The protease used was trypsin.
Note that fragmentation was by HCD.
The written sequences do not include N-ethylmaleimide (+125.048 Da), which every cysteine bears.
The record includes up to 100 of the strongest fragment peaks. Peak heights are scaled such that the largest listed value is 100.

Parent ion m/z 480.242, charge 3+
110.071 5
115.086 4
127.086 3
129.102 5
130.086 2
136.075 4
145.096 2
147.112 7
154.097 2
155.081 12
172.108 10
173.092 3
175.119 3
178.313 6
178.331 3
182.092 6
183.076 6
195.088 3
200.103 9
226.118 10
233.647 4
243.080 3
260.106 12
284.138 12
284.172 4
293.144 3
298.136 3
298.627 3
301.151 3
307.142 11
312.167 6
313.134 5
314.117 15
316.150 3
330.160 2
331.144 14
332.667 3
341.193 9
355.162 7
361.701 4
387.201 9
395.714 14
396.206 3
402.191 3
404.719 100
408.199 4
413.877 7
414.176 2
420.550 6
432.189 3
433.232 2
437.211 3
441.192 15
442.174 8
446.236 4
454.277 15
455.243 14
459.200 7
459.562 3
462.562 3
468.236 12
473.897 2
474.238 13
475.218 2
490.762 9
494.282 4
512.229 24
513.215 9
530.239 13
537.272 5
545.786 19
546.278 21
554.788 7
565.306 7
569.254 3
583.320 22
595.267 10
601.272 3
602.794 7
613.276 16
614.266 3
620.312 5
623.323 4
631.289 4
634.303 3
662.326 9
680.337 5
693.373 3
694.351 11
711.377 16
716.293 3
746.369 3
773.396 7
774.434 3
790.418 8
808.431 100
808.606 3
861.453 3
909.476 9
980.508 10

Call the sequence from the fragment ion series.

The 3+ precursor at m/z 480.242 corresponds to a neutral mass of 1437.704 Da.

y-ion series, C-terminus onward, starting at 19.018 (water plus a proton):
y1 147.112: +128.094 = K
y2 284.172: +137.060 = H
y3 341.193: +57.021 = G
y4 454.277: +113.084 = L/I
y5 583.320: +129.043 = E
y6 711.377: +128.057 = Q
y7 808.431: +97.054 = P
y8 909.476: +101.045 = T
y9 980.508: +71.032 = A
Difference between MH+ and the last y ion: 458.20 = a gap of unknown composition

Stepping through the b ions from the N-terminus, beginning from a proton (1.007):
b2 200.103: +199.096 = a gap (could be A + Q, in either order)
b3 331.144: +131.041 = M
b4 459.200: +128.056 = Q
b5 530.239: +71.039 = A
b6 631.289: +101.050 = T

Sequence with mass gaps: [gap 199.096]MQATPQELGHK. L is written for L/I.

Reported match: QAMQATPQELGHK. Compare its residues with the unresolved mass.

199.096: QA, 199.096 by calculation
Its calculated mass is 1437.703 Da, and the precursor gives 1437.704.

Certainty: firm, 99%
Fragment ions: 808.431 -> y(7), 404.719 -> y(7)²⁺, 512.229 -> b(5)-H2O, 583.320 -> y(5), 546.278 -> y(10)-NH3²⁺, 545.786 -> y(10)-H2O²⁺, 613.276 -> b(6)-H2O, 711.377 -> y(6), 441.192 -> b(4)-H2O, 314.117 -> b(3)-NH3, 454.277 -> y(4), 331.144 -> b(3), 455.243 -> y(8)²⁺, 395.714 -> y(7)-H2O²⁺, 474.238 -> p-H2O³⁺, 530.239 -> b(5), 260.106 -> internal-MQ, 155.081 -> internal-AT-H2O, 694.351 -> y(6)-NH3, 226.118 -> internal-PQ, 980.508 -> y(9), 172.108 -> a(2), 662.326 -> internal-PQELGH, 490.762 -> y(9)²⁺, 341.193 -> y(3), 513.215 -> b(5)-NH3, 200.103 -> b(2), 909.476 -> y(8), 442.174 -> b(4)-NH3, 790.418 -> y(7)-H2O, 413.877 -> y(11)³⁺, 355.162 -> internal-PQE, 459.200 -> b(4), 554.788 -> y(10)²⁺, 565.306 -> y(5)-H2O, 147.112 -> y(1), 182.092 -> b(2)-H2O, 183.076 -> b(2)-NH3, 129.102 -> y(1)-H2O, 110.071 -> imm H, 313.134 -> b(3)-H2O, 620.312 -> y(11)²⁺, 631.289 -> b(6), 446.236 -> y(8)-H2O²⁺, 284.172 -> y(2), 173.092 -> internal-AT, 396.206 -> y(7)-NH3²⁺, 301.151 -> internal-QAT, 693.373 -> y(6)-H2O, 195.088 -> internal-GH, 432.189 -> internal-MQAT, 614.266 -> b(6)-NH3, 437.211 -> internal-ELGH, 145.096 -> internal-AT-CO, 130.086 -> y(1)-NH3